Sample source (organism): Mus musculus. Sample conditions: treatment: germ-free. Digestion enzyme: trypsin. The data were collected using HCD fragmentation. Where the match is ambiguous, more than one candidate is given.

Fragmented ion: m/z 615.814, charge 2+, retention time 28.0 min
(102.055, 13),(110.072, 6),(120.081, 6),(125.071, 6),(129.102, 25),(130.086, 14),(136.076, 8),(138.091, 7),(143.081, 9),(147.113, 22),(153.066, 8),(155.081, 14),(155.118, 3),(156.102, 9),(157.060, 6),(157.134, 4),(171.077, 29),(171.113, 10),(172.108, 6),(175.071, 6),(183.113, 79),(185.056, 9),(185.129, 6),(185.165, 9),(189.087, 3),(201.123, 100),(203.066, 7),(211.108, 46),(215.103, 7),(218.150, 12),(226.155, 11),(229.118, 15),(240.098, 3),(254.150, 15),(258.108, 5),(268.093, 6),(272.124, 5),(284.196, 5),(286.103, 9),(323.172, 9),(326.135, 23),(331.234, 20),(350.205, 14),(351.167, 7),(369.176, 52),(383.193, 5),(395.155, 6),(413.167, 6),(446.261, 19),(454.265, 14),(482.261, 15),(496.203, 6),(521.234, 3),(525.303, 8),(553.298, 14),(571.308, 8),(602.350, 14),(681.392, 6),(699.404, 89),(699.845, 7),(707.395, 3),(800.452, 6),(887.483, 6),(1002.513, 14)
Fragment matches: a1 = 102.055; y1-H2O = 129.102; y1-NH3 = 130.086; y1 = 147.113; internal-PG = 155.081; internal-LA-CO = 157.134; internal-ST-H2O = 171.077; internal-DS-CO = 175.071; internal-DS-H2O = 185.056; internal-LA = 185.129; internal-ST = 189.087; a2 = 201.123; internal-DS = 203.066; b2-H2O = 211.108; internal-VD = 215.103; y2 = 218.150; b2 = 229.118; internal-PGV = 254.150; internal-GVD = 272.124; b3-H2O = 326.135; y3 = 331.234; y7++ = 350.205; internal-PGVD = 369.176; b4-H2O = 413.167; y4 = 446.261; internal-PGVDL = 482.261; internal-PGVDLA = 553.298; y6 = 602.350; y7-H2O = 681.392; y7 = 699.404; y8 = 800.452; y9 = 887.483; y10 = 1002.513
Ranked matches: {"EVDSTPGVDLAK": 0.99}
PTMs: none
Theoretical neutral mass: 1229.6139 Da
Explained intensity: 69%
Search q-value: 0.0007
Source protein: Keratin, type I cytoskeletal 19 (Krt19, P19001)
Protein's organism: Mus musculus
Precursor neutral mass: 1229.613 Da
Termini: one end was not made by the enzyme
Residues the ladder does not order: E1-V2, G7-V8